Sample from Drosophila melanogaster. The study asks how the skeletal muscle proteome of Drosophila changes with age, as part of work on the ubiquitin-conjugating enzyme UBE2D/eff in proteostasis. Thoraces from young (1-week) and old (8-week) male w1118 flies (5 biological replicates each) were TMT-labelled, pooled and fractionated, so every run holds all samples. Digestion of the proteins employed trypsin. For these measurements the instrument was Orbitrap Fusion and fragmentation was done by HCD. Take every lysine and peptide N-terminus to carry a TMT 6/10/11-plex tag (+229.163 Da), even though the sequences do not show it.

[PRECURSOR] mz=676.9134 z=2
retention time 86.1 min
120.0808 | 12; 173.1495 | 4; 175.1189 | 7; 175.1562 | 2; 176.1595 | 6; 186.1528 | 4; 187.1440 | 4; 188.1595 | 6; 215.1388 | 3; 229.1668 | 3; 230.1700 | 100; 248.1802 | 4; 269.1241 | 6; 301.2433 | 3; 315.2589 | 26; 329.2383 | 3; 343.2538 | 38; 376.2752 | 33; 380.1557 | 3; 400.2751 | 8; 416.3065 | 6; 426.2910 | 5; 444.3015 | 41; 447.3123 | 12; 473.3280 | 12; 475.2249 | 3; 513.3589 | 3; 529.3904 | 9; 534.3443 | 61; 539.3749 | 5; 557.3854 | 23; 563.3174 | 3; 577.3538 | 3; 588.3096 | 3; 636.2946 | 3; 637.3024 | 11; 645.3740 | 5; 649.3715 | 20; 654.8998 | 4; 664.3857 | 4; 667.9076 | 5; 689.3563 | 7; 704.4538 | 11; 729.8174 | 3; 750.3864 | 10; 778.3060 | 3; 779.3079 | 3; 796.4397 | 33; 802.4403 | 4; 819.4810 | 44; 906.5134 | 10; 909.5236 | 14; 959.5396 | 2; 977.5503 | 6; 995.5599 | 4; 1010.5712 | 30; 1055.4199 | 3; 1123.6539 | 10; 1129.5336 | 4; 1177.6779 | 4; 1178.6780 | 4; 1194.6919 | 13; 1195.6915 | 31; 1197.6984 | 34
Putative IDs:
1. LTIFDSAK (confidence 99%)
PTMs: only the fixed ones
Error: +0.4 ppm
Protein: Cytochrome P450 9b2 (Cyp9b2, Q9V4I1)
Organism: Drosophila melanogaster
Neutral mass: 1351.812 Da
Stretches of unproven order: none
Peak labels:
y1	376.28
y2	447.31
y3	534.34
y4	649.37
y5	796.44
y6	909.52
y7	1010.57
b1	343.25
b2	444.30
b3	557.39
b4	704.45
b5	819.48
b6	906.51
b7	977.55
b2-H2O	426.29
b3-H2O	539.37
b7-H2O	959.54
a1	315.26
a2	416.31
a3	529.39
precursor-H2O++	667.91
int TI-CO	187.14
int TI	215.14
imm F	120.08
tag ion	230.17